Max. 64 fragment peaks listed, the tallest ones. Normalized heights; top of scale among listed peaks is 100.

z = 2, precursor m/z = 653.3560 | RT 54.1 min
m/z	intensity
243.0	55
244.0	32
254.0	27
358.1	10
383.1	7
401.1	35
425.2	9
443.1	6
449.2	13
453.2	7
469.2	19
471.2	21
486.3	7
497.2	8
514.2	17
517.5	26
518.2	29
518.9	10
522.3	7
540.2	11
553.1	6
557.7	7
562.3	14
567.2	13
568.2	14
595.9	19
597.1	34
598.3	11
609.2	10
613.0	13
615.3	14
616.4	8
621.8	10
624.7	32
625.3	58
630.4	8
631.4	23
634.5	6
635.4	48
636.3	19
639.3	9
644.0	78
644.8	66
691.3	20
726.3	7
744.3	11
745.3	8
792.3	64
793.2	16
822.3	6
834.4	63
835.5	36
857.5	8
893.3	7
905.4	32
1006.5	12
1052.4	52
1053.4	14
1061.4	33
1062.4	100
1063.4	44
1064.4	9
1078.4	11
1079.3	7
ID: [Delta:H(2)C(2)]-INFLTELNSTK
Reliability: more likely than not, 70%
Lower-ranked matches: n/a
Fragment ions:
- 254.0: b2
- 383.1: b3-18
- 401.1: b3
- 449.2: y4
- 453.2: y8(2+)
- 486.3: a4
- 497.2: b4-17
- 514.2: b4
- 562.3: y5
- 615.3: b5
- 644.0: precursor-18(2+)
- 691.3: y6
- 726.3: b6-18
- 744.3: b6
- 792.3: y7
- 793.2: y7 13C
- 857.5: b7
- 905.4: y8
- 1052.4: y9
- 1053.4: y9 13C

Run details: Sample conditions: run type: standard; material: synthetic tryptic peptide pool. Measured on Orbitrap Fusion ETD (CID). Low-resolution MS/MS; allow 0.5 m/z on fragment masses. The peptides are synthetic standards.